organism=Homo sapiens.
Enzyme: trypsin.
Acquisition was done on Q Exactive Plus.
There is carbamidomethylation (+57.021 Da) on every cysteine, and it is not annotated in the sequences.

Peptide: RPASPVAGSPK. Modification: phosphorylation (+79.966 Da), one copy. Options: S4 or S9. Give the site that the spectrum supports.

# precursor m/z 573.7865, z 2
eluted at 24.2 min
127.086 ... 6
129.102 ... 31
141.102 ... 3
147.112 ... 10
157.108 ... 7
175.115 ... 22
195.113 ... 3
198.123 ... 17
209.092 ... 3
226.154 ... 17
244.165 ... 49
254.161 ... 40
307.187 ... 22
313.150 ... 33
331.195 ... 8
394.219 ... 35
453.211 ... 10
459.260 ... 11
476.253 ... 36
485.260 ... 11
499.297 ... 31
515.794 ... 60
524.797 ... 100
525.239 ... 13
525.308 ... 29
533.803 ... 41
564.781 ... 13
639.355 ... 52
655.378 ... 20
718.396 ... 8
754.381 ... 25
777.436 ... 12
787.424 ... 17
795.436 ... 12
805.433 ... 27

There is a fit between y5 at 459.260 and y7 at 655.378 and S4, and none between y5 at 459.260 and y7 at 655.378 and S9. The location is S4: RPAS(+79.97)PVAGSPK.

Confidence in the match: 0.99
Fragment assignments: y1 = 147.112 | y2 = 244.165 | y3 = 331.195 | y5 = 459.260 | y7 = 655.378 | b2 = 254.161 | y1-H2O = 129.102 | y2-H2O = 226.154 | y9-H3PO4 = 795.436 | b3-H2O = 307.187 | b4-H3PO4 = 394.219 | b8-H3PO4 = 718.396 | b9-H3PO4 = 805.433 | precursor-H3PO4(2+) = 524.797 | precursor-H2O(2+) = 564.781 | int. AGSP = 313.150